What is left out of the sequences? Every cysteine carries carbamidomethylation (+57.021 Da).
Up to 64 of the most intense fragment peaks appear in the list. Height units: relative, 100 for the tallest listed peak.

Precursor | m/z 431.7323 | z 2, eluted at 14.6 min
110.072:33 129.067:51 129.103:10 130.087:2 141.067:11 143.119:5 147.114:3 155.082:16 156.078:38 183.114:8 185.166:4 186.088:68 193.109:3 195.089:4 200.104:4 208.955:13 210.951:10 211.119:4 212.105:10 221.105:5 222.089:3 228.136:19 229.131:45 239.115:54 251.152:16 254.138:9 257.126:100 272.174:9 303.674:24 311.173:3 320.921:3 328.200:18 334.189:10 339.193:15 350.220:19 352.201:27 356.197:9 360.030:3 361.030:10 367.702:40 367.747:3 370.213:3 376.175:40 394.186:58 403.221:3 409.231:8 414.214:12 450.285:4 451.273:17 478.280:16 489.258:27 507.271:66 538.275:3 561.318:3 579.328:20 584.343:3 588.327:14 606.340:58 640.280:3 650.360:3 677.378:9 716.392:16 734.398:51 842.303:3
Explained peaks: 110.072 [imm H]; 129.067 [b2]; 156.078 [y1]; 186.088 [b3]; 200.104 [int(AGA)]; 228.136 [int(GAV)]; 229.131 [a4]; 239.115 [b4-H2O]; 251.152 [int(IH)]; 254.138 [y4^2]; 257.126 [b4]; 303.674 [b7^2]; 328.200 [a5]; 334.189 [int(IHT-H2O)]; 339.193 [y6^2]; 350.220 [int(VIH)]; 352.201 [int(IHT)]; 356.197 [b5]; 367.702 [y7^2]; 376.175 [y3-H2O]; 394.186 [y3]; 403.221 [y8^2]; 451.273 [b6-H2O]; 489.258 [y4-H2O]; 507.271 [y4]; 588.327 [b7-H2O]; 606.340 [b7]; 677.378 [y6]; 716.392 [y7-H2O]; 734.398 [y7]
Likeliest peptide: GAGAVIHTH
Conf.: 99%
Mods: none
Formula: C37H59N13O11
Monoisotopic mass: 861.4457 Da
Precursor error: +5.0 ppm
Taxon: Homo sapiens
Neutral mass: 861.450 Da
Residues the ladder does not order: none

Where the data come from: Taxonomy: Homo sapiens. Peptide fragmentation: HCD.